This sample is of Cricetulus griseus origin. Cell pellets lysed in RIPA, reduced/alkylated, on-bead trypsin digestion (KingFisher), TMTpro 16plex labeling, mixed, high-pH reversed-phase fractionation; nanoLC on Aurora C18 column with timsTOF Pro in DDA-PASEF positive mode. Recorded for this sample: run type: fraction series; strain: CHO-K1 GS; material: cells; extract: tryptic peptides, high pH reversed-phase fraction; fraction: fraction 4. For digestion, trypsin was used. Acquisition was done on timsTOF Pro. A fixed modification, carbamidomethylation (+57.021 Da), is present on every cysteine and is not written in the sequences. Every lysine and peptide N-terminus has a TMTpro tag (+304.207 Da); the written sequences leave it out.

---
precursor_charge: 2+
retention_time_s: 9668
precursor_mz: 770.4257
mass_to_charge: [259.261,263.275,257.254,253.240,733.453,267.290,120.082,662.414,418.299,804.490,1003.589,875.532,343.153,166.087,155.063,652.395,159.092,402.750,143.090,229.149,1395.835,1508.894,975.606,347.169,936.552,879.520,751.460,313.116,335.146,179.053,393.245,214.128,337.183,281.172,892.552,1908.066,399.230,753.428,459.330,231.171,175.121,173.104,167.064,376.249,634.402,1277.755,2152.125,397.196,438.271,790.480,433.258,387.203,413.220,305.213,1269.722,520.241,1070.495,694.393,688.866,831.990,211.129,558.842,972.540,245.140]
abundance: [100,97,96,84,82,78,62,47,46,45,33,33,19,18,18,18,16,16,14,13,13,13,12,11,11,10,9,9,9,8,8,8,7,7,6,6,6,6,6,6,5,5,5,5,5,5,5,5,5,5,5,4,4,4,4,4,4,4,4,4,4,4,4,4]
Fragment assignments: 166.087 -> y1 +F, 418.299 -> b1 +L, 662.414 -> b3 +PF, 733.453 -> b4 +A, 804.490 -> b5 +A, 875.532 -> b6 +A, 1003.589 -> b7 +Q, 520.241 -> y5-NH3, 1269.722 -> b10-H2O, 387.203 -> int(PFAA), 120.082 -> Imm-F, 305.213 -> whole tag
Leading candidate: LPFAAAQIGNSF
Confidence: 0.99
Modified residues: only the fixed ones
Chemical formula: C66[13C]7H111N15[15N]2O19
Monoisotopic mass: 1538.8418 Da
Mass error: -3.2 ppm
Species: Cricetulus griseus
Termini: one end was not made by the enzyme
Residues whose order the peaks leave open: P2-F3, I8-S11